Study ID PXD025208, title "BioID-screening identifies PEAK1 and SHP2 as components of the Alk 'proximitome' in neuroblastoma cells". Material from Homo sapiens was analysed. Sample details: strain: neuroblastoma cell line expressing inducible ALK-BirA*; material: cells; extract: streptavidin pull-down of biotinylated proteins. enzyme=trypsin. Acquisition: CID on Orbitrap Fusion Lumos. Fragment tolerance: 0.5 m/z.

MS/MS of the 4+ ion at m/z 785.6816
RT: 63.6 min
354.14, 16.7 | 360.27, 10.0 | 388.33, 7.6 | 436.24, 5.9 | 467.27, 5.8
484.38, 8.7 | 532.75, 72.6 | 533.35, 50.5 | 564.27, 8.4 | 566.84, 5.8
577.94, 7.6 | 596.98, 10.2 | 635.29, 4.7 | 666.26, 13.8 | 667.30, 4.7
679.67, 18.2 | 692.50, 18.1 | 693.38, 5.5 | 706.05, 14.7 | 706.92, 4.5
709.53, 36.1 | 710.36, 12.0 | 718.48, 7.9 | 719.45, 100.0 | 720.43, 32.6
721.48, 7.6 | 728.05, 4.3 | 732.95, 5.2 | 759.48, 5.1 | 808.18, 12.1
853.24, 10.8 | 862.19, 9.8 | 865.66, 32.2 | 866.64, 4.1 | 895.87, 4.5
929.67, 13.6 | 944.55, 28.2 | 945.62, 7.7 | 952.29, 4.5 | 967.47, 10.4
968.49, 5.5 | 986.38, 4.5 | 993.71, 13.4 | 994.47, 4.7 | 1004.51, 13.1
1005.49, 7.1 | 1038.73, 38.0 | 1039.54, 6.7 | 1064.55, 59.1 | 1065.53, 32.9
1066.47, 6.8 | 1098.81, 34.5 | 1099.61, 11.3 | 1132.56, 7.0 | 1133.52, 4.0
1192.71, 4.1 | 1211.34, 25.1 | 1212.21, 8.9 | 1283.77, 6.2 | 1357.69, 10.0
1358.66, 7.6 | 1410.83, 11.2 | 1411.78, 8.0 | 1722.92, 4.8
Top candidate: (ac)-MLK(tmtpro)PQPLQQPSQPQQPPPTQQAVAR
Probability correct: 90%
Elemental formula: C132[13C]7H228N38[15N]2O40S; Precursor mass error: +1.3 ppm; Cleavages seen: 9 of 24; Precursor neutral mass: 3138.697 Da
Ions assigned: b3 2+ at 360.27 | y9 2+ at 484.38 | y10 2+ at 532.75 | b7 2+ at 577.94 | y11 2+ at 596.98 | b9 2+ at 706.05 | y13 2+ at 709.53 | b3 at 719.45 | b3 13C at 720.43 | y15-H2O 2+ at 808.18 | b12 2+ at 862.19 | y16 2+ at 865.66 | y17 2+ at 929.67 | b5 at 944.55 | b5 13C at 945.62 | y9 at 967.47 | y9 13C at 968.49 | y18 2+ at 993.71 | b15 2+ at 1038.73 | y10 at 1064.55 | y10 13C at 1065.53 | y20 2+ at 1098.81 | y11 at 1192.71 | y22 2+ at 1211.34 | b9 at 1410.83 | b9 13C at 1411.78 | b12 at 1722.92